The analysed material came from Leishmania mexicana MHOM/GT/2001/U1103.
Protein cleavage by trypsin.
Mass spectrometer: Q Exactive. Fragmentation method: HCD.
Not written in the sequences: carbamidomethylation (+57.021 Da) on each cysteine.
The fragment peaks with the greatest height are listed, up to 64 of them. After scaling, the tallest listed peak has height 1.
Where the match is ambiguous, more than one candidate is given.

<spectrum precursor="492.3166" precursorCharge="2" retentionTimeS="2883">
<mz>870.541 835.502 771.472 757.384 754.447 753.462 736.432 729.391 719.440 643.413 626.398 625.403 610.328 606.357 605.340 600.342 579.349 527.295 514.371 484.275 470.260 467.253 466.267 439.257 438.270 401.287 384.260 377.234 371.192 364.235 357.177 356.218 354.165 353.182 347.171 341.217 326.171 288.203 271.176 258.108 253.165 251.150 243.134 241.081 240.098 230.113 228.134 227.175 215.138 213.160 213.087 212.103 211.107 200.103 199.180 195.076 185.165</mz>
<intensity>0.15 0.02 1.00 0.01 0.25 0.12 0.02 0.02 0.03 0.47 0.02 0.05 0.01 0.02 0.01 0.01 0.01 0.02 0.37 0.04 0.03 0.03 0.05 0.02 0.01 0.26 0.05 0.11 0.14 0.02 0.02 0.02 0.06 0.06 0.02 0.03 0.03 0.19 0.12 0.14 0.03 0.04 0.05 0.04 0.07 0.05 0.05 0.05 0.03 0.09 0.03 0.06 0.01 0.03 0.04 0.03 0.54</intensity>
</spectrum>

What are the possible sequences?
LVQEIILR
Certainty: 99%
Other candidates: n/a

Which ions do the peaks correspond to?
| m/z | ion |
|---|---|
| 185.165 | a2 |
| 199.180 | int(II-CO) |
| 213.160 | b2 |
| 215.138 | int(EI-CO) |
| 227.175 | int(II) |
| 228.134 | int(VQ) |
| 230.113 | int(QE-CO) |
| 240.098 | int(QE-H2O) |
| 243.134 | int(EI) |
| 258.108 | int(QE) |
| 271.176 | y2-NH3 |
| 288.203 | y2 |
| 341.217 | b3 |
| 353.182 | int(QEI-H2O) |
| 356.218 | int(EII) |
| 357.177 | int(VQE) |
| 371.192 | int(QEI) |
| 377.234 | y6-H2O++ |
| 384.260 | y3-NH3 |
| 401.287 | y3 |
| 470.260 | b4 |
| 484.275 | int(QEII) |
| 514.371 | y4 |
| 625.403 | y5-H2O |
| 643.413 | y5 |
| 753.462 | y6-H2O |
| 754.447 | y6-NH3 |
| 771.472 | y6 |
| 870.541 | y7 |